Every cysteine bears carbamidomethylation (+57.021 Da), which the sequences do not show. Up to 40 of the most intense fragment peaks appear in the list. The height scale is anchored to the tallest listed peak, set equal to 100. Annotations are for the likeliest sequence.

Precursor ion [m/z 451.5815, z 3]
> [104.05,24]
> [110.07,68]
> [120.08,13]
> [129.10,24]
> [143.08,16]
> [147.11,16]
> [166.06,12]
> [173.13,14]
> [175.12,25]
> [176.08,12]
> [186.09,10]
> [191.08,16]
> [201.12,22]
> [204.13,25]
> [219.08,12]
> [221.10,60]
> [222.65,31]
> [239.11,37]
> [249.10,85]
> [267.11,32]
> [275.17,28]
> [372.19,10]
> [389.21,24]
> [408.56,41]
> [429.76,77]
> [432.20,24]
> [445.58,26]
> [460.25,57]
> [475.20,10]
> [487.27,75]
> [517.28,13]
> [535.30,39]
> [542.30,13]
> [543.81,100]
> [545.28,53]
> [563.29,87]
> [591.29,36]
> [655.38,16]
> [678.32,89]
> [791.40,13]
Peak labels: y1 +R (175.12) | y3++ +RI (222.65) | y7++ (429.76) | y8++ +D (487.27) | y9++ +I (543.81) | y10+++ +H (408.56) | b2 +EH (267.11) | y4-NH3 (542.30) | y5-NH3 (655.38) | y9-NH3++ (535.30) | b2-H2O (249.10) | a2 (239.11) | parent-H2O+++ (445.58) | imm. H (110.07)
Top candidate: EHIDSVLDRIR
Match probability: 99%
Runners-up: none
Mods: none
Calculated monoisotopic mass: 1351.7208 Da
Matched intensity: 48%
Source protein: Tubulin alpha chain (TUBA4A, A0A671YEZ2)
Protein positions: 113-123
Residues whose order the peaks leave open: S5-D8, R9-I10
Probable second peptide in the scan: HTGPGILSMANAGK (3+), giving y1 (147.11) | y2 (204.13) | y3 (275.17) | y4 (389.21) | y5 (460.25) | b6 (563.29) | y6 (591.29) | y7 (678.32) | y8 (791.40)

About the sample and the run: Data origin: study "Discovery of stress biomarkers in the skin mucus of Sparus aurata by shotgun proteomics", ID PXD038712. The sample was sourced from Sparus aurata. Experimental condition: material: skin mucus; treatment: hypoxia. Digested with trypsin. Data were collected on Q Exactive.